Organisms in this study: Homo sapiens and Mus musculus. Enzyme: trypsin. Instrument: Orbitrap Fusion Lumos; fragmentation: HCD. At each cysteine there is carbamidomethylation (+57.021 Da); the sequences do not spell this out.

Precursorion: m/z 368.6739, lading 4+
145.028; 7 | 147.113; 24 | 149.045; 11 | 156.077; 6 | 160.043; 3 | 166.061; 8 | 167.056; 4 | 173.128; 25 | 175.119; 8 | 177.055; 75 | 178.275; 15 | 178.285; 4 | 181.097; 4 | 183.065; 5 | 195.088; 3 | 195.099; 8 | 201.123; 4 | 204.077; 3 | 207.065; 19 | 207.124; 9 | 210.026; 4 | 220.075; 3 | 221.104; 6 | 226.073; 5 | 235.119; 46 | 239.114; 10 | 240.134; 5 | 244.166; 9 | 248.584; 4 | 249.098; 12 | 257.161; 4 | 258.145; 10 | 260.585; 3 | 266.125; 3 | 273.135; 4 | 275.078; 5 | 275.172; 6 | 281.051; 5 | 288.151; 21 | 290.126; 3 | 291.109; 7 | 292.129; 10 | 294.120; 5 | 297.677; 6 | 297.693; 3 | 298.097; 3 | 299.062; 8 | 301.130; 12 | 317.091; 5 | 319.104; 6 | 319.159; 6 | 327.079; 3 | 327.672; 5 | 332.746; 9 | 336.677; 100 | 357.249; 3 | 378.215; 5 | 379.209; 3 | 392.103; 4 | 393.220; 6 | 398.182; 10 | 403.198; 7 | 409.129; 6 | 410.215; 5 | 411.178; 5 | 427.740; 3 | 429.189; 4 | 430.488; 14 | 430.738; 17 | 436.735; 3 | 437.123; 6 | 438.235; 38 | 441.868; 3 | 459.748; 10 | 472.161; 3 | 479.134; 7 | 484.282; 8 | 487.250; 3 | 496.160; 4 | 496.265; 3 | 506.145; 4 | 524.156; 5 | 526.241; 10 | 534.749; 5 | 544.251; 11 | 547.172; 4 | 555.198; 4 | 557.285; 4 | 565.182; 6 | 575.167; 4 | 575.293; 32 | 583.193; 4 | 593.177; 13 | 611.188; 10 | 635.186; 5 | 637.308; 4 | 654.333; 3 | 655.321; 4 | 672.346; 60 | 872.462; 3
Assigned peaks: 147.11 is y1 +K | 275.17 is y2 +Q | 438.24 is y3 +Y | 575.29 is y4 +H | 288.15 is y4^2 | 672.35 is y5 +P | 336.68 is y5^2 | 393.22 is y6^2 +L | 872.46 is y7 +S | 436.74 is y7^2 | 257.16 is y2-H2O | 258.15 is y2-NH3 | 557.29 is y4-H2O | 655.32 is y5-NH3 | 496.16 is b4-NH3 | 248.58 is b4-NH3^2 | 583.19 is b5-NH3 | 398.18 is internal PHY | 429.19 is internal HYQ | 472.16 is internal HCSS | 526.24 is internal PHYQ
Possible sequences:
1. NTHCSSLPHYQK (almost certain, 99%)
PTMs: only the fixed ones
Explained intensity: 36%
Bond coverage: 7 of 11
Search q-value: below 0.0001
Measured neutral mass: 1470.666 Da
Order not shown by the fragments: N1-S5